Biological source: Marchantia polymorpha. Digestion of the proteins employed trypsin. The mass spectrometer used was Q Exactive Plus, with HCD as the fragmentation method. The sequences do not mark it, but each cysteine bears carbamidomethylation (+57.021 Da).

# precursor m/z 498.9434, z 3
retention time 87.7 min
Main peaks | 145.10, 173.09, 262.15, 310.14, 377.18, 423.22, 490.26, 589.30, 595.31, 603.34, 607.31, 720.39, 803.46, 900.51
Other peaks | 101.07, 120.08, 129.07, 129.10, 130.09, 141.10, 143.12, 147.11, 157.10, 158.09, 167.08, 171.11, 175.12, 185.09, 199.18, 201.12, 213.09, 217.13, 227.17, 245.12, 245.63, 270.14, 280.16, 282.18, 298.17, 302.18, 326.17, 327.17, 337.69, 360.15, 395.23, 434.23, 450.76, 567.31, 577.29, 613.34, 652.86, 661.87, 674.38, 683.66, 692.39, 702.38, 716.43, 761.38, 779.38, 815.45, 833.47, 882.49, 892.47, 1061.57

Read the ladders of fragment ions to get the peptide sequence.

Precursor m/z 498.9434 at 3+ works out to 1493.808 Da neutral mass.

y ions in order from the C-terminus, measured from water plus a proton (19.018):
y1 175.12: +156.10 = R
y2 262.15: +87.03 = S
y3 377.18: +115.03 = D
y4 490.26: +113.08 = L/I
y5 603.34: +113.08 = L/I
y6 716.43: +113.09 = L/I
y7 803.46: +87.03 = S
y8 900.51: +97.05 = P
Last y ion to whole peptide (MH+): 594.31 = residues left unassigned

b series, read from the N-terminus, starting from a proton (1.007):
b2 173.09: +172.08 = possibly A + T (order not shown)
b3 270.14: +97.05 = P
b? 595.31: +325.17 = residues left unassigned
b? 779.38: +184.07 = possibly P + S (order not shown)
b? 892.47: +113.09 = L/I

Reading, N- to C-terminus: {172.08}P{325.17}PSLLLDSR (unresolved stretches are given as masses). Mass does not tell L from I, so L stands for either.

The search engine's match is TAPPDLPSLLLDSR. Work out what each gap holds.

TA weighs 172.085, for the gap of 172.08.
PDL weighs 325.164, for the gap of 325.17.
Whole peptide: calculated 1493.809 Da, measured 1493.808.

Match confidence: very high, 99%
Peak labels: a2 (145.10), PS-CO internal (157.10), y1-NH3 (158.09), PS-H2O internal (167.08), b2 (173.09), y1 (175.12), PS internal (185.09), LL-CO internal (199.18), SL internal (201.12), PD internal (213.09), LL internal (227.17), y2-NH3 (245.12), y4^2 (245.63), y2 (262.15), b3 (270.14), LPS-H2O internal (280.16), LPS internal (298.17), y5^2 (302.18), PPD internal (310.14), PDL internal (326.17), y3-NH3 (360.15), y3 (377.18), PPDL internal (423.22), y8^2 (450.76), y4 (490.26), a6 (567.31), b6-H2O (577.29), b6 (595.31), y5 (603.34), PPDLPS internal (607.31), y11^2 (613.34), y12-H2O^2 (652.86), y12^2 (661.87), y6 (716.43), b8-H2O (761.38), b8 (779.38), y7 (803.46), b9 (892.47), y8 (900.51)